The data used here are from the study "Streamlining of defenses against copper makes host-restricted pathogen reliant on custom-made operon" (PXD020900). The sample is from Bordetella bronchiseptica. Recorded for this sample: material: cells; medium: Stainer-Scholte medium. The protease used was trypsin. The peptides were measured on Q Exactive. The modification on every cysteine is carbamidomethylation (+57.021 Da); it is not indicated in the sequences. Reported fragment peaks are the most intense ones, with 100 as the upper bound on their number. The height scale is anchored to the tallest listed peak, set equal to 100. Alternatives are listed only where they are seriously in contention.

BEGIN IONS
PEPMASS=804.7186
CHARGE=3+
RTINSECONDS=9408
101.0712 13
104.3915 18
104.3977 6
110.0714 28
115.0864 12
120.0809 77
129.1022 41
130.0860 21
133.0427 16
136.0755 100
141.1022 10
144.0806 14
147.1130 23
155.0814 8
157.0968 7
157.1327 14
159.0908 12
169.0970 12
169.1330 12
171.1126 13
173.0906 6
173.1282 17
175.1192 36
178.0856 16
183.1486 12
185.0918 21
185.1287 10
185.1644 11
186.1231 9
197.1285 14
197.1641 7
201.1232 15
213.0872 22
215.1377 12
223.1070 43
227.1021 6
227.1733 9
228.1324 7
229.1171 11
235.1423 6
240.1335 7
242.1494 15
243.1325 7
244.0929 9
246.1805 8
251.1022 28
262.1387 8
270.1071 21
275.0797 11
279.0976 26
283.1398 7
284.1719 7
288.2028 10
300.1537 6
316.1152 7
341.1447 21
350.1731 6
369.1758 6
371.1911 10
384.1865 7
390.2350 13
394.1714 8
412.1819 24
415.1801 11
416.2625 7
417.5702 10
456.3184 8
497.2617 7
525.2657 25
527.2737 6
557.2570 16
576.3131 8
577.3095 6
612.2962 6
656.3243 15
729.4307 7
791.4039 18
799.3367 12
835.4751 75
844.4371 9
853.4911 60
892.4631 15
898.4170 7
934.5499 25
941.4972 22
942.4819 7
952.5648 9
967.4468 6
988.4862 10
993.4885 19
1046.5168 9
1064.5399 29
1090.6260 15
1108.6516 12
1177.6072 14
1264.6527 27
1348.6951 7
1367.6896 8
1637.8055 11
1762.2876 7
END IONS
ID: YSPDGAAICNVSIATTSQWKDK, probability 0.99
Modified residues: only the fixed ones
Theoretical neutral mass: 2411.1427 Da
Error: -3.6 ppm
Intensity explained: 36%
From protein: Single-stranded DNA-binding protein (ssb, P66847)
Organism: Bordetella bronchiseptica
Neutral mass: 2411.134 Da
Residues the ladder does not order: Y1-S2, P3-I8, C9-V11, S17-Q18
Fragment annotation: 136.08 is imm Y, 223.11 is a_2, 129.10 is y_1-H2O, 1064.54 is y_9, 251.10 is b_2, 1264.65 is y_11, 525.27 is int. PDGAAI, 412.18 is int. PDGAA, 147.11 is y_1, 270.11 is int. PDG, 341.14 is int. PDGA, 130.09 is y_1-NH3, 993.49 is y_8, 791.40 is y_6, 133.04 is imm C(cam), 892.46 is y_7, 1177.61 is y_10, 390.24 is y_3, 101.07 is imm Q, 159.09 is imm W, 1637.81 is y_14, 1046.52 is y_9-H2O, 244.09 is int. DGA, 262.14 is y_2, 576.31 is y_4, 497.26 is y_8(2+)